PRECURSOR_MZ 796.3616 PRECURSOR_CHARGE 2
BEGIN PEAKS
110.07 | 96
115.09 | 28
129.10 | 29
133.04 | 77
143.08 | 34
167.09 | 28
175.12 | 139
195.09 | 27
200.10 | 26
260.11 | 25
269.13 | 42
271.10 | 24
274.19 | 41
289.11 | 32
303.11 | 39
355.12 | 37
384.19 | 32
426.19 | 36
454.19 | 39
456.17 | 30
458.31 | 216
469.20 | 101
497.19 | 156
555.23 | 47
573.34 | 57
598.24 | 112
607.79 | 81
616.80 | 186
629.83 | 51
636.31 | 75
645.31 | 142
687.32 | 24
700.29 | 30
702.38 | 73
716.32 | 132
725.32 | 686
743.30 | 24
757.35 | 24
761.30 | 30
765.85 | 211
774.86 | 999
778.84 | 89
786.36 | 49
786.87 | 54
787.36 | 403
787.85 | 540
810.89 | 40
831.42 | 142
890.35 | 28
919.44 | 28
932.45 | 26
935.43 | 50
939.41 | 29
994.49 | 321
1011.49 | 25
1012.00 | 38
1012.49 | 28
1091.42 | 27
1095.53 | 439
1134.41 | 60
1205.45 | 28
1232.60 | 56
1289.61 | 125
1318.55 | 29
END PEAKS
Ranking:
- [+43.0058]-VC[+57.0215]GHTYEEDAIVR (99%)
Theoretical neutral mass: 1590.7097 Da
Precursor mass error: -0.6 ppm
Backbone bonds with an ion: 12 of 12
Source protein: E3 SUMO-protein ligase NSE2 (NSMCE2, Q96MF7)
Position in protein: 184-196
Protein's organism: Homo sapiens
Precursor neutral mass: 1590.709 Da
Peak annotations: imm H 110.07, a1 115.09, imm C(cam) 133.04, b1 143.08, int. GH-CO 167.09, y1 175.12, int. GH 195.09, y2 274.19, b2 303.11, int. C[+57.0215]GH 355.12, int. C[+57.0215]GHT 456.17, y4 458.31, a4 469.20, b4 497.19, y5 573.34, b5 598.24, y10-H2O^2+ 607.79, y10^2+ 616.80, y11-H2O^2+ 636.31, y11^2+ 645.31, b12-H2O^2+ 700.29, y6 702.38, y12-H2O^2+ 716.32, y12^2+ 725.32, b6-H2O 743.30, b6 761.30, precursor-H2O^2+ 787.36, precursor-NH3^2+ 787.85, y7 831.42, b7 890.35, y8 994.49, y9 1095.53, b9 1134.41, b10 1205.45, y10 1232.60, y11 1289.61, b11 1318.55

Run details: Origin (species): Homo sapiens. Sample conditions: strain: U2OS; treatment: hydroxyurea; time: 24 h; extract: His10-SUMO-2 conjugate purification (denaturing). The protease here was trypsin. Fragmentation: HCD.